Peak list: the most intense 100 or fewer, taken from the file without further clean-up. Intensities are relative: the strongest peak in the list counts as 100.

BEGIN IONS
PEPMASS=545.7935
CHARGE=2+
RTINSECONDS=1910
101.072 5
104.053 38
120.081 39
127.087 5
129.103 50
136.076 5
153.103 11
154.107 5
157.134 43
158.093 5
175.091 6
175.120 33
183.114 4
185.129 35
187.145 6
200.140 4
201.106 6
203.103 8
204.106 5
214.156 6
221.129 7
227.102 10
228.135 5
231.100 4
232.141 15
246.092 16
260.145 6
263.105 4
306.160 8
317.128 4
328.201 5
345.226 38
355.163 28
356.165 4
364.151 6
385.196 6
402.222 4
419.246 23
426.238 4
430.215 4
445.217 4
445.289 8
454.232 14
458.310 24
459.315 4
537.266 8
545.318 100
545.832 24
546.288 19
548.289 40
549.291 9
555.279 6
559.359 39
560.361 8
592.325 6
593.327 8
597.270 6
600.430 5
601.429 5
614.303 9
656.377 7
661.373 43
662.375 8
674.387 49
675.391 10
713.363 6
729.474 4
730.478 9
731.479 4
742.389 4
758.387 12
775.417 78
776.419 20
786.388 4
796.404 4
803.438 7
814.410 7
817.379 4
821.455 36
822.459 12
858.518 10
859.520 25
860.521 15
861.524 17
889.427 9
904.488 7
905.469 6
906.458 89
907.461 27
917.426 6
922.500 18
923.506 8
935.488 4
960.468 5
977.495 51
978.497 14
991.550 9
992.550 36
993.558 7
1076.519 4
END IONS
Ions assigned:
175.120 → y1+
306.160 → y2+
419.246 → y3+
548.289 → y4+
661.373 → y5+
775.417 → y6+
906.458 → y7+
977.495 → y8+
185.129 → b2+
430.215 → b4+
158.093 → y1-NH3+
402.222 → y3-NH3+
758.387 → y6-NH3+
889.427 → y7-NH3+
445.217 → y7-NH3++
960.468 → y8-NH3+
157.134 → a2+
317.128 → int AMN
104.053 → imm. M
549.291 → y4+ iso1
662.375 → y5+ iso1
776.419 → y6+ iso1
907.461 → y7+ iso1
978.497 → y8+ iso1
Best match: LAMNLELMR
Match confidence: 99%
PTMs: none
Formula: C46H83N13O13S2
Theoretical neutral mass: 1089.5675 Da
Mass error: +4.6 ppm
Intensity explained: 39%
Backbone bonds with an ion: 8 of 8
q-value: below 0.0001
Source protein: Fic family protein (DVU_2042, Q72AF3)
Location: 202-210
Taxon: Nitratidesulfovibrio vulgaris
Measured neutral mass: 1089.572 Da
Another precursor seems to contribute: MKPEQVTFDTLLGR (3+, m/z 545.63): y2+ 232.141, b2+ 260.145, y3+ 345.226, y4+ 458.310, y5+ 559.359, b5+ 614.303, y6+ 674.387, b6+ 713.363, y7+ 821.455, y8+ 922.500, b9+ 1076.519

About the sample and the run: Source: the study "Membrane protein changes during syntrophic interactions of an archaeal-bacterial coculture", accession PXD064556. Species listed for the study: Nitratidesulfovibrio vulgaris str. Hildenborough and Methanococcus maripaludis S2. Experimental condition: material: whole cells; medium: CCMA medium, anaerobic, 37 °C; time: stationary phase. The proteins were cleaved with trypsin. MS instrument: Orbitrap Exploris 480 | fragmentation: HCD.